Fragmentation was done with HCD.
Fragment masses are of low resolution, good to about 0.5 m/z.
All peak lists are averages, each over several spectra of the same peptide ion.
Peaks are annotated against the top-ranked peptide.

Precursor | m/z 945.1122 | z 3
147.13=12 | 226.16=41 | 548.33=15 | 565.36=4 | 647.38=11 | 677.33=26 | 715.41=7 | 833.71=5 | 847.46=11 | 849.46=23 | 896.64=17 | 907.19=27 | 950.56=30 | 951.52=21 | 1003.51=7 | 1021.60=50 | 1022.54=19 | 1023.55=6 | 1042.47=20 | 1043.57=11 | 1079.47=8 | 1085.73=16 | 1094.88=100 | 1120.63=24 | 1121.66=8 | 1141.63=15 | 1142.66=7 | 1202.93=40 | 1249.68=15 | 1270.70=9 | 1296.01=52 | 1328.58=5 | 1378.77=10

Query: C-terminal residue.
K, lysine.

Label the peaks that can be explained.
y1 +K 147.13
y5 548.33
y6 +E 677.33
y8 +GD 849.46
y9 +T 950.56
y10 +A 1021.60
y11 +V 1120.63
y12 +E 1249.68
y13 +E 1378.77
y16³⁺ +EGK 565.36
y17²⁺ +V 896.64
y21²⁺ 1094.88
y23²⁺ +SE 1202.93
y25²⁺ +GE 1296.01
b10 1042.47
b11 +V 1141.63
b12 +E 1270.70
b21²⁺ 1079.47
y10-H2O 1003.51
y21-H2O²⁺ 1085.73
b2-H2O 226.16
a7 715.41
b17²⁺ or y26³⁺ 907.19
y9 13C 951.52
y10 13C 1022.54
b10 13C 1043.57
y11 13C 1121.66
b11 13C 1142.66

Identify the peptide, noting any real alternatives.
DKGESEPAEVVEGKEEVATGDEKGSEK
Match probability: 0.99

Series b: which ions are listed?
b10, b11, b12 and b21.

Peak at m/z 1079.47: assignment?
Peak m/z 1079.47 -> b21²⁺: the first 21 residues (DKGESEPAEVVEGKEEVATGD), charge 2+.

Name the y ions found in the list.
y1, y5, y6, y8, y9, y10, y11, y12, y13, y16, y17, y21, y23 and y25.